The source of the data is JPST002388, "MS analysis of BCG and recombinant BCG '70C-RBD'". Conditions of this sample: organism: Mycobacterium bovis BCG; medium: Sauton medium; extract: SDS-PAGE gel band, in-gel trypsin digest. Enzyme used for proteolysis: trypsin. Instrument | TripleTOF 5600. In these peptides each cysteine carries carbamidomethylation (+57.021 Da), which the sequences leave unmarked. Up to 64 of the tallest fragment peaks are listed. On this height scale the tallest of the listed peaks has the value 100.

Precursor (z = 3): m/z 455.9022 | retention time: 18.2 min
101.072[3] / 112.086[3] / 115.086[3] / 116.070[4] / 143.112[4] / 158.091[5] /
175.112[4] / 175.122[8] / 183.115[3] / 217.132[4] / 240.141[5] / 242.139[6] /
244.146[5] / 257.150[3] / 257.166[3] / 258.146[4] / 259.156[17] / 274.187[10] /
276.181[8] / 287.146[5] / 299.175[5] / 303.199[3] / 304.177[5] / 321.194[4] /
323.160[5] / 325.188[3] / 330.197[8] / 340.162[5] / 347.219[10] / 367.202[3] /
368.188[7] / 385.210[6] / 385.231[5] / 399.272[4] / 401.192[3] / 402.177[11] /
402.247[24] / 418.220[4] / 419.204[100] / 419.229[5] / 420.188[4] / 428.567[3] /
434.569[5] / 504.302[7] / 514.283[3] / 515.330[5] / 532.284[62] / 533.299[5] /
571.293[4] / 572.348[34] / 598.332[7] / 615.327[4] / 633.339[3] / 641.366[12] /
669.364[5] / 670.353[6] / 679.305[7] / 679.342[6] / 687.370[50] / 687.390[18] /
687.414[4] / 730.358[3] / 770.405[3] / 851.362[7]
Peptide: RFDLM(ox)N(deam)GIQVR
Probability correct: 99%
Mods: oxidation on M5 and deamidation on N6; Elemental formula: C58H96N18O18S; Mass error: -1.7 ppm; Share of listed intensity explained: 66%; Cleavages seen: 9 of 10; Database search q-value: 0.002; Neutral mass: 1364.685 Da
Fragment annotation:
- y1, 175.122
- y2, 274.187
- y3, 402.247
- y4, 515.330
- y5, 572.348
- y6, 687.370
- b2, 304.177
- b3, 419.204
- b4, 532.284
- b5, 679.305
- b5^2, 340.162
- b7, 851.362
- y1-NH3, 158.091
- y2-NH3, 257.166
- y3-NH3, 385.210
- y6-NH3, 670.353
- y7-CH4SO, 770.405
- b2-NH3, 287.146
- b3-H2O, 401.192
- b3-NH3, 402.177
- b4-H2O, 514.283
- b5-CH4SO, 615.327
- b6-CH4SO, 730.358
- a2, 276.181
- parent-CH4SO^3, 434.569
- internal-GIQ, 299.175
- imm(Q), 101.072
- imm(R-NH3), 112.086